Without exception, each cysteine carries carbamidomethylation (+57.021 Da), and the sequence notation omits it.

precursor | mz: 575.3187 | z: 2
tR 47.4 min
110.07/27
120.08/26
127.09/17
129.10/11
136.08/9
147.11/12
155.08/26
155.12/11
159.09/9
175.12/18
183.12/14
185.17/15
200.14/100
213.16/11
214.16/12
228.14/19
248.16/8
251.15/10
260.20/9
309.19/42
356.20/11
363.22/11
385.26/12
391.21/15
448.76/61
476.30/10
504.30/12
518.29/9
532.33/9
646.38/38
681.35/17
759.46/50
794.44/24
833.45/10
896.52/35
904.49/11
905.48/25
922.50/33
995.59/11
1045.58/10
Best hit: NIQLYEEIK
Match probability: 50%
Other candidates: NIQLYEELK - 50%
Ions assigned under the best match:
  129.10 y1-H2O
  136.08 immonium Y
  147.11 y1
  200.14 a2
  228.14 b2
  260.20 y2
  356.20 b3
  518.29 y4
  681.35 y5
  794.44 y6
  904.49 y7-H2O
  905.48 y7-NH3
  922.50 y7
Likely also present: GPVHLNFPLR/2 at m/z 575.34, with b2 155.08, y1 175.12, y3 385.26, b4 391.21, b5 504.30, y4 532.33, y5 646.38, y6 759.46, y7 896.52, y8 995.59

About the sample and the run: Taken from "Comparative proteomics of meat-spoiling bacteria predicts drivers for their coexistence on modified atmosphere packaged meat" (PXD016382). Conditions of this sample: material: bacterial cells; medium: meat simulation medium; time: exponential growth phase. Protease: trypsin. Run on Q Exactive HF-X, fragmented with HCD.